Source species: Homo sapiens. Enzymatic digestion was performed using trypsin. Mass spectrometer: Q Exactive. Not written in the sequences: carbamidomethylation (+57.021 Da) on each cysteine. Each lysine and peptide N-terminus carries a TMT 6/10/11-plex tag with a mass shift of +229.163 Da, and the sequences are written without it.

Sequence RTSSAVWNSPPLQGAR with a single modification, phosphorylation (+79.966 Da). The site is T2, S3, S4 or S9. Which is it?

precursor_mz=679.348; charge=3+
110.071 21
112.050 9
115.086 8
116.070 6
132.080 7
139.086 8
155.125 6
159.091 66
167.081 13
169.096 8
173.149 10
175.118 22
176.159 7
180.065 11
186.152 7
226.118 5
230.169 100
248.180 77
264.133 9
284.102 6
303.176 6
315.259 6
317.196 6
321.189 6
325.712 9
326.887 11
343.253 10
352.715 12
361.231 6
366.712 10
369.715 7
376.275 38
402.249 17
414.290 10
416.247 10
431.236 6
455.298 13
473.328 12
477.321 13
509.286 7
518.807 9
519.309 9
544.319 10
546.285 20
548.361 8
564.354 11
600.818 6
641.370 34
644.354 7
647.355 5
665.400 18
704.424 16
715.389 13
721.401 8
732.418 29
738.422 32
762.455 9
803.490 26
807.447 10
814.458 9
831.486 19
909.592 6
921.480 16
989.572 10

With the modification on S9 there is a fit to b5++ at 366.712, b5+ at 732.418 and b6+ at 831.486; with it on S4 there is not. The observation of b5++ at 366.712, b5+ at 732.418 and b6+ at 831.486 is consistent with S9 and inconsistent with S3. What is seen for b5++ at 366.712, b5+ at 732.418 and b6+ at 831.486 fits S9 and does not fit T2. The modified residue is S9: RTSSAVWNS(+79.97)PPLQGAR.

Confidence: confident, 99%
Peak identities: y1+ 175.118, y3+ 303.176, y4+ 431.236, y5+ 544.319, y6+ 641.370, y6++ 321.189, y7+ 738.422, y7++ 369.715, b5+ 732.418, b5++ 366.712, b6+ 831.486, b6++ 416.247, b7++ 509.286, y7-NH3+ 721.401, y8-H3PO4+ 807.447, y9-H3PO4+ 921.480, b4-NH3+ 644.354, b5-NH3+ 715.389, b6-NH3+ 814.458, b9-H3PO4++ 600.818, a5+ 704.424, a6+ 803.490, imm(W) 159.091, tag ion 230.169